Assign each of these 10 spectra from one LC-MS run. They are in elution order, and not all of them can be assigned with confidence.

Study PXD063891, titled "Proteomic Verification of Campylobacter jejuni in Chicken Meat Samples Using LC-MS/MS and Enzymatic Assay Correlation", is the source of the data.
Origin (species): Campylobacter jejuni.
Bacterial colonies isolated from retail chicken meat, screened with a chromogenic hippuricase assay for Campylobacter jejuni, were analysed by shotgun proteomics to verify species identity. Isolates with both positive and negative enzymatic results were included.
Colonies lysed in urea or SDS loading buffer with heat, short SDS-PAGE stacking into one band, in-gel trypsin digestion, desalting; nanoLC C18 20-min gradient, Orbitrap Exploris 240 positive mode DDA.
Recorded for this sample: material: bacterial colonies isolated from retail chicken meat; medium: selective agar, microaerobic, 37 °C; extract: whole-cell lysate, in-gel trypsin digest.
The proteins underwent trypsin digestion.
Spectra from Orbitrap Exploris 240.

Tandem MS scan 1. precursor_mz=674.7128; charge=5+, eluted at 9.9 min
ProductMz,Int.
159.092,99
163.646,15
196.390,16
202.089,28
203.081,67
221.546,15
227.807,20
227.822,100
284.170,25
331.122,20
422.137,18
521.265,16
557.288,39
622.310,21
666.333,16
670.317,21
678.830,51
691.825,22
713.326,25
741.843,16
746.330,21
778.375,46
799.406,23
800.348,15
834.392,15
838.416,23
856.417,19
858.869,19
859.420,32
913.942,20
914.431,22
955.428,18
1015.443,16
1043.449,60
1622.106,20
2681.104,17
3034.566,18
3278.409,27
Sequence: YRYETSNEWSDINGVAQNEGSGISGKQDHK
How sure: probable
Observed mass: 3368.528 Da
Marked peaks: Imm-W = 159.092, y2 = 284.170, SNE internal = 331.122, y11++ = 557.288, y13-NH3++ = 670.317, y13++ = 678.830, b5 = 713.326, y15++ = 778.375, y7 = 799.406, b6 = 800.348, y17++ = 856.417, a8 = 1015.443, b8 = 1043.449

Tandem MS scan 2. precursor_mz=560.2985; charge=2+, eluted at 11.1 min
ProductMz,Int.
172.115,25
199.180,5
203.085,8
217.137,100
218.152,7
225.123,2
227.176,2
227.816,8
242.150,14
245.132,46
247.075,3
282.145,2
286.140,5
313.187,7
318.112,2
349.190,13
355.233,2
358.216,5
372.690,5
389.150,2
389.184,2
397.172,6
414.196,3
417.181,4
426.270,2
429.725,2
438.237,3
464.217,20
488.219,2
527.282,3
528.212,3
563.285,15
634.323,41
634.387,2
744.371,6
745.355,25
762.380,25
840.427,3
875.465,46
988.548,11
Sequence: MLLQAVDMAK
How sure: secure
Observed mass: 1118.582 Da
Marked peaks: LL-CO internal = 199.180, MA internal = 203.085, a2 = 217.137, y2 = 218.152, LL internal = 227.176, LQ internal = 242.150, b2 = 245.132, DM internal = 247.075, y5++ = 282.145, AVD internal = 286.140, LQA internal = 313.187, DMA internal = 318.112, y3 = 349.190, LLQ internal = 355.233, b3 = 358.216, y7-H2O++ = 372.690, QAVD internal = 414.196, AVDM internal = 417.181, LLQA internal = 426.270, y8-NH3++ = 429.725, y8++ = 438.237, y4 = 464.217, y5 = 563.285, y6 = 634.323, y7-H2O = 744.371, y7-NH3 = 745.355, y7 = 762.380, y8 = 875.465, y9 = 988.548

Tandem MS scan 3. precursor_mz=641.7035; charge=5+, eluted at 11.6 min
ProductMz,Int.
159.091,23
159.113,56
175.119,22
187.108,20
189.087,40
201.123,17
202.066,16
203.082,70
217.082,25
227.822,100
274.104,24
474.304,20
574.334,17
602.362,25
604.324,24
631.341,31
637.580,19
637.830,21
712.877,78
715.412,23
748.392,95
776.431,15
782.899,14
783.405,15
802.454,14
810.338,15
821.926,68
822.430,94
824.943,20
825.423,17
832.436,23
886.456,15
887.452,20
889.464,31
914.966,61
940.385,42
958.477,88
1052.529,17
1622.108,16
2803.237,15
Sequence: SETDRYGMYSVSGEFAYDRPFLWGSKR
How sure: probable
Protein match: Cytochrome-c oxidase, cbb3-type subunit II (ccoO, A0A5T1D1W3)
Observed mass: 3203.481 Da
Marked peaks: Imm-W = 159.091, SV-CO internal = 159.113, y1 = 175.119, SV internal = 187.108, a2 = 189.087, b2 = 217.082, SGE internal = 274.104, y10++ = 631.341, y11++ = 712.877, y12++ = 748.392, y13++ = 821.926, y13++ isotope = 822.430, y14++ = 886.456, y15++ = 914.966, b8 = 940.385, y16++ = 958.477

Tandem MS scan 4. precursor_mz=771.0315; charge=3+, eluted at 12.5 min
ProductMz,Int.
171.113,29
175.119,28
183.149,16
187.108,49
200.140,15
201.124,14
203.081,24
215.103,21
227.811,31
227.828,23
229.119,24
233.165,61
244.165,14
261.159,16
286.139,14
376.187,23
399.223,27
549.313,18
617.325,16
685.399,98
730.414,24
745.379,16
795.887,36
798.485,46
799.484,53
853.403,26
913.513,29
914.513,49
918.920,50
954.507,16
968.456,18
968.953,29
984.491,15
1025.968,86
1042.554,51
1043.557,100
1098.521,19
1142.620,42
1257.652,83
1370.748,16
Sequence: FIDVMDTSFRDGFQSVYGAR
How sure: probable
Observed mass: 2310.073 Da
Marked peaks: y1 = 175.119, a2 = 233.165, b2 = 261.159, b3 = 376.187, y14++ = 795.887, y15++ = 853.403, y16++ = 918.920, y17++ = 968.456, y17++ isotope = 968.953, y9 = 984.491, y18++ = 1025.968

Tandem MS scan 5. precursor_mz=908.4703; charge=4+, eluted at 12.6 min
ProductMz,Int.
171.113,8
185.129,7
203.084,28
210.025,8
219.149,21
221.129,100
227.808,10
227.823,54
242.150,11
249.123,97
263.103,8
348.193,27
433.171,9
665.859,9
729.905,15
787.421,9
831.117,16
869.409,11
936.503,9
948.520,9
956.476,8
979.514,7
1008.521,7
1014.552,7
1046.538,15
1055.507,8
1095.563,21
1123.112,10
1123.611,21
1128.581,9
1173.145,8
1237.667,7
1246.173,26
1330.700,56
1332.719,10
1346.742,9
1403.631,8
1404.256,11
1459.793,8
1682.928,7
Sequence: TFVFDSENSIFVSTDKELLKPGYDVSPVANIAK
How sure: uncertain
Observed mass: 3629.852 Da
Marked peaks: VA internal = 171.113, IA internal = 185.129, a2 = 221.129, b2 = 249.123, FD internal = 263.103, b3 = 348.193, PGYD internal = 433.171, y13++ = 665.859, y14++ = 729.905, y23+++ = 831.117, y21++ = 1123.112, y21++ isotope = 1123.611, y23-NH3++ = 1237.667, y23++ = 1246.173, y13 = 1330.700

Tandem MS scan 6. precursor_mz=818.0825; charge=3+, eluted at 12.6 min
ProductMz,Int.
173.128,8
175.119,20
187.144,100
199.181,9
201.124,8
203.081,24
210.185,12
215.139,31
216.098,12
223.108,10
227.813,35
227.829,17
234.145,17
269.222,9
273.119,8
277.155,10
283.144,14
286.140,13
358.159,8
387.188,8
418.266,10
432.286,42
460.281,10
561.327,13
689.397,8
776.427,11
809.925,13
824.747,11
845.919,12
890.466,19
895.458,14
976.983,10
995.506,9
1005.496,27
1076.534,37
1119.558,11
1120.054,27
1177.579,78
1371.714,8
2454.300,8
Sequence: TLGDLYVTSMTFKDGEIYALSK
How sure: probable
Observed mass: 2451.226 Da
Marked peaks: a2 = 187.144, y4-NH3++ = 201.124, b2 = 215.139, y2 = 234.145, LGD internal = 286.140, b4 = 387.188, y4 = 418.266, y15++ = 845.919, y16++ = 895.458, y17++ = 976.983, y9 = 995.506, y20++ = 1119.558, y20++ isotope = 1120.054, y12 = 1371.714

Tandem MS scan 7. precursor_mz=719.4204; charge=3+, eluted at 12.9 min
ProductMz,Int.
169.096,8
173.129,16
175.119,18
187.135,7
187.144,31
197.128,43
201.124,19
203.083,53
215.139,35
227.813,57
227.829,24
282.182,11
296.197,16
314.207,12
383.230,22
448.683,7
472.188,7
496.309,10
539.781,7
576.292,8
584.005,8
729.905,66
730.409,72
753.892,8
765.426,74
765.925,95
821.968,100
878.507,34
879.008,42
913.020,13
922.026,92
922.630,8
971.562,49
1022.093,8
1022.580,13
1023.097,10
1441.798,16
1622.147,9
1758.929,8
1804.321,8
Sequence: ITVSLIAPVALEEGTRFAIR
How sure: probable
Protein match: Elongation factor Tu (tuf, O69303)
Observed mass: 2155.239 Da
Marked peaks: AP internal = 169.096, TV-CO internal = 173.129, y1 = 175.119, a2 = 187.144, b2-H2O = 197.128, TV internal = 201.124, b2 = 215.139, IAP internal = 282.182, b3-H2O = 296.197, b3 = 314.207, b4-H2O = 383.230, b5-H2O = 496.309, y9++ = 539.781, y13++ = 729.905, y13++ isotope = 730.409, y14++ = 765.426, y14++ isotope = 765.925, y15++ = 821.968, y16++ = 878.507, y16++ isotope = 879.008, y17-H2O++ = 913.020, y17++ = 922.026, y18++ = 971.562, y19++ = 1022.093

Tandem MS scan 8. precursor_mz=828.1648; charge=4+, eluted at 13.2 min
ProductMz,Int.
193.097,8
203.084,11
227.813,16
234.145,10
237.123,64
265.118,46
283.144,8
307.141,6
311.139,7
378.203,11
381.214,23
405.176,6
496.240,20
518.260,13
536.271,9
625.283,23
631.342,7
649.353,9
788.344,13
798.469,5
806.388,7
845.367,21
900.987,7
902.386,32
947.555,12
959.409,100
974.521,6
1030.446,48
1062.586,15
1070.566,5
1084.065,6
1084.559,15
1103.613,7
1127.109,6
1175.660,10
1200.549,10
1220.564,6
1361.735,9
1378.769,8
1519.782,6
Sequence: TYLSAIKGIDLGEKFYFYGLAGGGYEDFSK
How sure: secure
Protein match: Fibronectin-binding outer membrane protein CadF (cadF, A0A6C7UJH8)
Observed mass: 3308.630 Da
Marked peaks: y2 = 234.145, a2 = 237.123, b2 = 265.118, FY-CO internal = 283.144, FY internal = 311.139, b3 = 378.203, y3 = 381.214, y4 = 496.240, b5-H2O = 518.260, b5 = 536.271, y5 = 625.283, b6-H2O = 631.342, b6 = 649.353, y6 = 788.344, y7 = 845.367, y8 = 902.386, b9 = 947.555, y9 = 959.409, y10 = 1030.446, b10 = 1062.586, b19++ = 1084.065, b19++ isotope = 1084.559, b11 = 1175.660, y12 = 1200.549, b13 = 1361.735

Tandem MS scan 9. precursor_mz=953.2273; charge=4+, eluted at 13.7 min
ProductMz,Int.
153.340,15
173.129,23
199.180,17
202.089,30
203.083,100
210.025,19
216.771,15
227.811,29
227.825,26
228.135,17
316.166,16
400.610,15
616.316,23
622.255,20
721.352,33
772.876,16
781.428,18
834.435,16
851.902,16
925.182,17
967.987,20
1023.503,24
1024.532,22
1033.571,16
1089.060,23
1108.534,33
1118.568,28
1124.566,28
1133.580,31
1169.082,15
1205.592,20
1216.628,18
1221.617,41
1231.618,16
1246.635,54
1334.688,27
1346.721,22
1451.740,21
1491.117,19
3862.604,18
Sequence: LGIKFDNNTNNSPFAEIDDELKIINEQTINFDK
How sure: probable
Protein match: Putative membrane protein CjaE (cjaE, Q9RM70)
Observed mass: 3808.880 Da
Marked peaks: PFA internal = 316.166, b11++ = 616.316, b14-H2O++ = 772.876, y16++ = 967.987, y17++ = 1024.532, y18++ = 1089.060, y9 = 1108.534, y19++ = 1124.566, y10 = 1221.617, b11 = 1231.618, y21++ = 1246.635, y11 = 1334.688

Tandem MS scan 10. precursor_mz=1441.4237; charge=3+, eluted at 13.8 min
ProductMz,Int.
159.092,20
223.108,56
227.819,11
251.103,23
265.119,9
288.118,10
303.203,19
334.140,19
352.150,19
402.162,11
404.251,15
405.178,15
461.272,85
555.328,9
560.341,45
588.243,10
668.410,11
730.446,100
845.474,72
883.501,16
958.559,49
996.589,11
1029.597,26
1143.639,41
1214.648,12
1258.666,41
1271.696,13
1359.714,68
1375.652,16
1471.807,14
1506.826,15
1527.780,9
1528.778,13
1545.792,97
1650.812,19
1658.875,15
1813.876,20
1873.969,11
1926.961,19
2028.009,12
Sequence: QLYLTYTNEDVATSVIAGKQQLNLIWTDNAIDGLVGTGVK
How sure: probable
Protein match: Major outer membrane protein (porA, P80672)
Observed mass: 4321.249 Da
Marked peaks: Imm-W = 159.092, TY internal = 265.119, y3 = 303.203, TDNA internal = 402.162, y4 = 404.251, y5 = 461.272, y6 = 560.341, y8 = 730.446, y9 = 845.474, y10 = 958.559, y11 = 1029.597, y12 = 1143.639, y13 = 1258.666, y14 = 1359.714, y15-H2O = 1527.780, y15-NH3 = 1528.778, y15 = 1545.792, y16 = 1658.875